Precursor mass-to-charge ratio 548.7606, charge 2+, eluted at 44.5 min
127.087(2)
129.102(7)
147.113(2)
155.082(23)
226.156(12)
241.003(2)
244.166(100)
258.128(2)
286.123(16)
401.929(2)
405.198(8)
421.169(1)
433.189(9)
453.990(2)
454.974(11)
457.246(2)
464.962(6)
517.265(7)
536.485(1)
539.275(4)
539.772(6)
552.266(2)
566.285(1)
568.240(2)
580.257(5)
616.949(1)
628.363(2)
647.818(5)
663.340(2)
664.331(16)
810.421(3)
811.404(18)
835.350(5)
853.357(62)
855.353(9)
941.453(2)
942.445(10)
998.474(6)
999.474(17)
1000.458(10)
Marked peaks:
a2: 127.09
y1-H2O: 129.10
y1: 147.11
b2: 155.08
y2-H2O: 226.16
y2: 244.17
a3: 258.13
b3: 286.12
a4: 405.20
b4: 433.19
y5: 517.27
a5: 552.27
b5: 580.26
y6: 664.33
y7: 811.40
b8-H2O: 835.35
b8: 853.36
y8: 942.45
y9: 999.47
Proposed sequence: PGMFFSAN(+0.98)PK
Conf.: very high
Modifications: deamidation on N8 | Theoretical neutral mass: 1095.5059 Da | Cleavages seen: 7 of 9 | From protein: Regulator of G-protein signaling 1 (RGS1, Q08116) | Protein positions: 15-24 | Taxon: Homo sapiens

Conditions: The sample under study is from Homo sapiens. Fragmentation mode: HCD.